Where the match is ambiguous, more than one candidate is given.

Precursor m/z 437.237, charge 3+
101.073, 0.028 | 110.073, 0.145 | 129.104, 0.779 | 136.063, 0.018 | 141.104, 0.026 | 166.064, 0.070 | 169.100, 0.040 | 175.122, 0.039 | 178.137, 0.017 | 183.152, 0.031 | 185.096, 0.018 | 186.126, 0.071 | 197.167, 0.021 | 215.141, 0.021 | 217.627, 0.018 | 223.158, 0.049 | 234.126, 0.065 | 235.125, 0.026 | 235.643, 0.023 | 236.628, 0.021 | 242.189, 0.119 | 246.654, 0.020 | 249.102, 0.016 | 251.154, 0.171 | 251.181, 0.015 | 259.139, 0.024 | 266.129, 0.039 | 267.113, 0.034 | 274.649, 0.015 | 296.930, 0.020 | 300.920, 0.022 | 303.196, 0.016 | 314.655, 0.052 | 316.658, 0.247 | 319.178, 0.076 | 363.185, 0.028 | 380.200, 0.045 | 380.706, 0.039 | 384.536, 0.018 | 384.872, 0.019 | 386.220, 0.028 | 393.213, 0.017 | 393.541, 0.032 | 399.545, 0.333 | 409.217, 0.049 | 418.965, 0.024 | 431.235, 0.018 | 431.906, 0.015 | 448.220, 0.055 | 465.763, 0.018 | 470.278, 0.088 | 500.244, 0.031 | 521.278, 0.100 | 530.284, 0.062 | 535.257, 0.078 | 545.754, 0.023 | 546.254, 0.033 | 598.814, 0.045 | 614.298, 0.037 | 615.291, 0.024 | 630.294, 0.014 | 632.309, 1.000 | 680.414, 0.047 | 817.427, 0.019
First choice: LHELK(cam)PSEGSR 0.90
Matched intensity: 56% | Backbone bonds with an ion: 9 of 10 | Taxon: Brochothrix thermosphacta | Order not shown by the fragments: G9-S10
Annotated peaks:
175.122	y1 +R
319.178	y3 +GS
448.220	y4 +E
535.257	y5 +S
632.309	y6 +P
316.658	y6++
817.427	y7 +K(cam)
409.217	y7++
465.763	y8++ +L
530.284	y9++ +E
598.814	y10++ +H
399.545	y10+++
251.154	b2 +LH
380.200	b3 +E
614.298	y6-H2O
615.291	y6-NH3
521.278	y9-H2O++
223.158	a2
431.235	precursor-H2O+++
185.096	internal PS
249.102	internal HE-H2O
267.113	internal HE
110.073	immonium H

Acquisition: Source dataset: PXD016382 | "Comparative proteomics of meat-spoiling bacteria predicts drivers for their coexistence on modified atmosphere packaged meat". Conditions of this sample: material: bacterial cells; medium: meat simulation medium; time: exponential growth phase. The protein sample was treated with trypsin for digestion. Note that the data were acquired on Q Exactive HF-X with HCD fragmentation.